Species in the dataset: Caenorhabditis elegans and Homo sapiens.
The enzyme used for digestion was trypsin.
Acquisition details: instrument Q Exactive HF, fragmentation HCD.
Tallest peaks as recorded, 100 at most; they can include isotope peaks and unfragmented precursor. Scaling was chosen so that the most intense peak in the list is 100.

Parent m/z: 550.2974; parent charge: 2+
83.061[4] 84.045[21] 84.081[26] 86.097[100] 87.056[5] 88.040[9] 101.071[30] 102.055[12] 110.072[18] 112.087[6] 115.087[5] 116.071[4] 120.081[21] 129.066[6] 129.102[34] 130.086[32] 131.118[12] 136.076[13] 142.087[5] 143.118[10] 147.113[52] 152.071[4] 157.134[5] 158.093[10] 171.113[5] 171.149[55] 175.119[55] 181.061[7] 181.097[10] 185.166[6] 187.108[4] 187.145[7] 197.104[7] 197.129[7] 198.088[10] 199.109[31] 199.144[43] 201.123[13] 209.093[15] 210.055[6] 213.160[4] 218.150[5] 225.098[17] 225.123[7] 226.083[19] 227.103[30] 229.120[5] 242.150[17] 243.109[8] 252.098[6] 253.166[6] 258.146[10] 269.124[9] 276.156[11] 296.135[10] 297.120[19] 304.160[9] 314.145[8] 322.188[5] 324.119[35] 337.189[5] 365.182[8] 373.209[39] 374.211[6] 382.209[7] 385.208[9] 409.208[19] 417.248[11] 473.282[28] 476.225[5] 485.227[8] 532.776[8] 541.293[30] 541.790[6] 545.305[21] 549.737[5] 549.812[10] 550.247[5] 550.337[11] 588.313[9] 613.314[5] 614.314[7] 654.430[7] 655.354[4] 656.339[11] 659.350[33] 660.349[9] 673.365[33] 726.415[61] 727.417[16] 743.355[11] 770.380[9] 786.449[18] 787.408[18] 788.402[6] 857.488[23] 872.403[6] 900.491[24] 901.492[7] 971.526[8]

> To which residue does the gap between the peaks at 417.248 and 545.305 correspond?
The match is glutamine (Q): gap 128.057, residue mass 128.059.

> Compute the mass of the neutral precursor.
With 1.00728 as the proton mass, (m/z − 1.00728) × 2 = 1098.580 Da.

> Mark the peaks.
{"84.045": "Imm-E-18", "86.097": "Imm-L/I", "87.056": "Imm-N", "101.071": "a1", "102.055": "Imm-E", "112.087": "Imm-R-17", "158.093": "y1-17", "175.119": "y1", "225.098": "b2-18", "226.083": "b2-17", "243.109": "b2", "296.135": "b3-18", "297.120": "b3-17", "304.160": "y2", "314.145": "b3", "337.189": "y5^2", "385.208": "y6-17^2", "417.248": "y3", "541.293": "precursor-18^2", "541.790": "precursor-18^2 isotope", "545.305": "y4", "655.354": "y5-18", "656.339": "y5-17", "673.365": "y5", "786.449": "y6", "857.488": "y7", "971.526": "y8"}

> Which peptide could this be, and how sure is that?
QNALQQLER
Match confidence: 0.99

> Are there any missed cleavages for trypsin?
No missed sites.

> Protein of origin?
t-SNARE coiled-coil homology domain-containing protein (syx-7, O62236, Caenorhabditis elegans), residues 160 to 168.